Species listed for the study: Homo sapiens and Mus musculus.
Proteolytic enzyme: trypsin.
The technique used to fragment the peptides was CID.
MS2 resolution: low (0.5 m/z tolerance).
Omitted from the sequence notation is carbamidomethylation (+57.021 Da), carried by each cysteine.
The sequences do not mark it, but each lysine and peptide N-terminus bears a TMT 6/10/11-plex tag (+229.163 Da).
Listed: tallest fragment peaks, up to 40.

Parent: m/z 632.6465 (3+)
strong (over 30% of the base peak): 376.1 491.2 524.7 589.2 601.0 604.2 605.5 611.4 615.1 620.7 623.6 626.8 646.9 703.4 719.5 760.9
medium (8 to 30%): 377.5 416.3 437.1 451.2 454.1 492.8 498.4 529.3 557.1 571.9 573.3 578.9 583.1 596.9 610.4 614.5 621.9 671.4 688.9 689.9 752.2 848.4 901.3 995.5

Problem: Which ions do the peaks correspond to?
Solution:
646.9,b9^2+
491.2,y2
703.4,b10^2+
626.8,parent-18^3+
589.2,b8^2+
524.7,b7^2+
719.5,y4
604.2,y3
376.1,y1
760.9,b11^2+
848.4,y5
451.2,b6^2+
571.9,y7^2+
901.3,b6
995.5,y6
752.2,b11-17^2+ or b11-18^2+
377.5,b5^2+
454.1,b2
583.1,b3
498.4,y6^2+

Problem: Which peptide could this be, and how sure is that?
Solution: SHENGFM(+15.99)EDLDK (0.99)

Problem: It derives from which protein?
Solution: Glutamate receptor ionotropic, NMDA 1 (GRIN1, Q05586, Homo sapiens), residues 779 to 790 (other genes whose proteins hold it: 1).